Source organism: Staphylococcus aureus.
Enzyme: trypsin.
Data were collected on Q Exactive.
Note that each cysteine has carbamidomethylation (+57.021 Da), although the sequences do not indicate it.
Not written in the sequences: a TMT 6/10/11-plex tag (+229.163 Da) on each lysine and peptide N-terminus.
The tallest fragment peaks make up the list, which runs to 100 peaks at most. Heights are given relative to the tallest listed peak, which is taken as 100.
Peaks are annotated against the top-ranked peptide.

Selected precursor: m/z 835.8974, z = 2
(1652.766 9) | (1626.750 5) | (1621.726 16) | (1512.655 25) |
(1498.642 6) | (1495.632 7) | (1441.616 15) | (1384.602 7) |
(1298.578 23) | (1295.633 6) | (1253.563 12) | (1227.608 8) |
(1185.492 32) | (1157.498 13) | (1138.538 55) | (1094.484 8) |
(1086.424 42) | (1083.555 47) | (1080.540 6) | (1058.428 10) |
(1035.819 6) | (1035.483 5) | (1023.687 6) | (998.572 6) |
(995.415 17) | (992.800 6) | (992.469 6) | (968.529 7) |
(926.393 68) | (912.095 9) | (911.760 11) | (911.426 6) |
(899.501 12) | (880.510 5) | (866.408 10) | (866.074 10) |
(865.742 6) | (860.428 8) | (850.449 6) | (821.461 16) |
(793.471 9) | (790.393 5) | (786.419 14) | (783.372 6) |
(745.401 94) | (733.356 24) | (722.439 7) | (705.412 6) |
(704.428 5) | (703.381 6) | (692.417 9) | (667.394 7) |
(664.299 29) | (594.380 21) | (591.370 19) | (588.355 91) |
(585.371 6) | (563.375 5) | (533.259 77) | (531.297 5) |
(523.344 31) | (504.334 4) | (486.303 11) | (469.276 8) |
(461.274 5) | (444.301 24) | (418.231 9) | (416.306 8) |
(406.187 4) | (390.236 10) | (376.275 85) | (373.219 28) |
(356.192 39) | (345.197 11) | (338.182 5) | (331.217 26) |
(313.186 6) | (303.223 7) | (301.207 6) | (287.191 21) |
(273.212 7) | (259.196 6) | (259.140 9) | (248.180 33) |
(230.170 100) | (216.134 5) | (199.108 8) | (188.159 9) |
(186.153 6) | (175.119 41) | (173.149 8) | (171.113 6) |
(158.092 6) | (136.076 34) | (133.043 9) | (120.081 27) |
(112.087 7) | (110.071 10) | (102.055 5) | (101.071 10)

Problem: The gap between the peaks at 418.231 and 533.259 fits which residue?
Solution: Taking the difference yields 115.028, in agreement with aspartate (D), residue mass 115.027.

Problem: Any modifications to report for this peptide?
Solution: Nope.

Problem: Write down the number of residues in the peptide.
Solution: The peptide has 12 residues.

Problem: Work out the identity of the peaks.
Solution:
tag ion	230.170
y6	745.401
b3	533.259
b6	926.393
y9	1138.538
b7	1086.424
y1	175.119
y3-17	356.192
b8	1185.492
b4	664.299
y3	373.219
imm. F	120.081
b9	1298.578
b1	287.191
a8	1157.498
y10	1253.563
y4	486.303
a7	1058.428
a2	390.236
b2	418.231
y2-17	259.140
imm. C(cam)	133.043
y7	860.428
y4-17	469.276
imm. R-17	112.087
y11	1384.602
y5	585.371
a1	259.196
y1-17	158.092

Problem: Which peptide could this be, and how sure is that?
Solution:
1) GMDMFDCVLPTR [99%]

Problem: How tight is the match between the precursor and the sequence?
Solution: The calculated m/z equals 835.8987; accordingly, the error equals -1.6 ppm.